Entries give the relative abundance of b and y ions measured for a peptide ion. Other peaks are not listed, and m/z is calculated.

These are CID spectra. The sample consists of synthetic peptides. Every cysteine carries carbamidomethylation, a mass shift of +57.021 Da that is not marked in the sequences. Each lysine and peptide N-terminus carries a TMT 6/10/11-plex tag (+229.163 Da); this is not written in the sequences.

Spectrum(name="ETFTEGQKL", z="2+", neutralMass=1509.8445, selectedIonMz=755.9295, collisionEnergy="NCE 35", moz=[359.213, 460.260, 489.360, 607.329, 617.418, 674.440, 690.382, 708.377, 803.482, 837.419, 894.441, 904.530, 1022.499, 1051.599, 1152.646], intensity=[27.0, 19.0, 21.0, 20.0, 7.0, 73.0, 100.0, 19.0, 24.0, 51.0, 10.0, 39.0, 22.0, 29.0, 49.0], ann=["b1", "b2", "y2", "b3", "y3", "y4", "b8++", "b4", "y5", "b5", "b6", "y6", "b7", "y7", "y8"])

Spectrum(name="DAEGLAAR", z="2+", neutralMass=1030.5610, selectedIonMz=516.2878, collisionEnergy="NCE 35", moz=[175.119, 244.153, 246.156, 317.193, 344.193, 345.197, 416.234, 430.277, 487.299, 545.277, 602.298, 616.341, 687.378, 715.382, 786.419, 857.457], intensity=[43.0, 3.0, 5.0, 11.0, 7.0, 48.0, 36.0, 17.0, 100.0, 63.0, 35.0, 13.0, 65.0, 53.0, 72.0, 59.0], ann=["y1", "y5++", "y2", "y3", "y7++", "b1", "b2", "y4", "y5", "b3", "b4", "y6", "y7", "b5", "b6", "b7"])

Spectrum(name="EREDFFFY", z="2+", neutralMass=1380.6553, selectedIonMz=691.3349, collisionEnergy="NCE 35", moz=[329.150, 359.213, 380.195, 453.730, 515.314, 527.264, 600.798, 623.286, 644.357, 759.383, 906.452, 1023.457, 1053.520, 1200.589], intensity=[10.0, 4.0, 62.0, 12.0, 2.0, 42.0, 100.0, 1.0, 2.0, 14.0, 5.0, 3.0, 15.0, 4.0], ann=["y2", "b1", "b4++", "b5++", "b2", "b6++", "b7++", "y4", "b3", "b4", "b5", "y7", "b6", "b7"])

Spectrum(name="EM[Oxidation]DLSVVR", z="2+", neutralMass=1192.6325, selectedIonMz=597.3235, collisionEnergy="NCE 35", moz=[175.119, 230.648, 359.213, 373.256, 460.288, 506.248, 573.372, 621.275, 688.399, 734.359, 821.391, 835.434, 920.460, 1019.528], intensity=[3.0, 3.0, 5.0, 1.0, 3.0, 2.0, 100.0, 54.0, 2.0, 3.0, 4.0, 4.0, 9.0, 15.0], ann=["y1", "y4++", "b1", "y3", "y4", "b2", "y5", "b3", "y6", "b4", "b5", "y7", "b6", "b7"])

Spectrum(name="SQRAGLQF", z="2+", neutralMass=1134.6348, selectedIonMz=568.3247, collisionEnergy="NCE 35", moz=[166.086, 294.145, 317.202, 336.703, 365.214, 421.756, 445.261, 464.250, 485.785, 535.287, 601.362, 672.399, 691.389, 729.421, 819.447, 842.505, 970.563], intensity=[1.0, 3.0, 4.0, 2.0, 4.0, 9.0, 4.0, 1.0, 100.0, 3.0, 4.0, 1.0, 3.0, 2.0, 5.0, 9.0, 2.0], ann=["y1", "y2", "b1", "b4++", "b5++", "b6++", "b2", "y4", "b7++", "y5", "b3", "b4", "y6", "b5", "y7", "b6", "b7"])

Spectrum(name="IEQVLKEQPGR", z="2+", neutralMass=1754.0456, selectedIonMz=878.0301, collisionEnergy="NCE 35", moz=[329.193, 343.254, 457.252, 472.297, 528.822, 578.356, 585.387, 586.294, 600.355, 642.385, 649.908, 699.424, 706.907, 713.937, 762.464, 790.974, 812.508, 943.552, 1056.636, 1155.705, 1169.766, 1283.763, 1298.808, 1412.806, 1426.867, 1523.920, 1580.941], intensity=[28.0, 30.0, 53.0, 51.0, 3.0, 4.0, 10.0, 26.0, 56.0, 45.0, 23.0, 56.0, 22.0, 84.0, 6.0, 38.0, 33.0, 38.0, 55.0, 35.0, 36.0, 52.0, 100.0, 69.0, 68.0, 2.0, 23.0], ann=["y3", "b1", "y4", "b2", "y7++", "y8++", "b6++", "y5", "b3", "y9++", "b7++", "b4", "y10++", "b8++", "b9++", "b10++", "b5", "y6", "y7", "y8", "b6", "y9", "b7", "y10", "b8", "b9", "b10"])